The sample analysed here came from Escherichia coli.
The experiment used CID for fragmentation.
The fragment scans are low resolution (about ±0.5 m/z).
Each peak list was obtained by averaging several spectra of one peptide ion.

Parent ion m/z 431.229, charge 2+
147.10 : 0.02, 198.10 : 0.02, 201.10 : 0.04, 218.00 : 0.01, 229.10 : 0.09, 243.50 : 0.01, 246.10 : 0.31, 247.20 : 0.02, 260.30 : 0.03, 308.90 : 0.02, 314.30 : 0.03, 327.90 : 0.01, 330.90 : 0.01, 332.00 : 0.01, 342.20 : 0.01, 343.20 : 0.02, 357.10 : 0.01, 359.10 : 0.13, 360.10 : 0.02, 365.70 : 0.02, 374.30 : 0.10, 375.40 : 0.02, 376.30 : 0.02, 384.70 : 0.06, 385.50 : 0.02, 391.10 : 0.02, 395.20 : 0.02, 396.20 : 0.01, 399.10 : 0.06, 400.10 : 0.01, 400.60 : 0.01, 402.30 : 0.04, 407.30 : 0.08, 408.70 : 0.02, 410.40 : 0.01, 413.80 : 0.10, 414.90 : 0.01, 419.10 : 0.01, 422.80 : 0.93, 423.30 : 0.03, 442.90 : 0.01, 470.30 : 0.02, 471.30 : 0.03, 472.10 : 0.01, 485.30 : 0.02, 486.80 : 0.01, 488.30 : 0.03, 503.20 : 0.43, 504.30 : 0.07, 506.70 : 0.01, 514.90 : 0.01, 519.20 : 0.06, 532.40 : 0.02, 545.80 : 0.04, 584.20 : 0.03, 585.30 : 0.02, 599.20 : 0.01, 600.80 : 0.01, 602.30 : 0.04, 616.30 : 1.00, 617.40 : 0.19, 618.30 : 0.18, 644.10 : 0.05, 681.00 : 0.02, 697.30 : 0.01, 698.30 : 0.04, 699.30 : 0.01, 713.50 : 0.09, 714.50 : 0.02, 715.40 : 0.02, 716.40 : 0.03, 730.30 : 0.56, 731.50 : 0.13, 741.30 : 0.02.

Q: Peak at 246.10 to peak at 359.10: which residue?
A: Here the gap is 113.00, a match for leucine or isoleucine (L/I) with its residue mass of 113.08.

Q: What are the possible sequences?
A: MNIENLK [secure]

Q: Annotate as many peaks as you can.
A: 616.30 [y5], 730.30 [y6], 503.20 [y4], 246.10 [b2], 617.40 [y5 M+1], 359.10 [b3], 374.30 [y3], 229.10 [b2-NH3], 504.30 [y4 M+1], 602.30 [b5], 698.30 [b6-NH3], 260.30 [y2], 584.20 [b5-H2O], 488.30 [b4], 147.10 [y1], 375.40 [y3 M+1], 360.10 [b3 M+1], 699.30 [b6-NH3 M+1]

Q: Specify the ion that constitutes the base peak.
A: m/z 616.30 corresponds to y5, i.e. the last 5 residues (IENLK), charge 1+.

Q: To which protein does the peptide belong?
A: Protein GnsB (gnsB, P77695), residues 1 to 7.

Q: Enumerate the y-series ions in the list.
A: y1, y2, y3, y4, y5 and y6.

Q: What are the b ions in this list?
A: b2, b3, b4 and b5.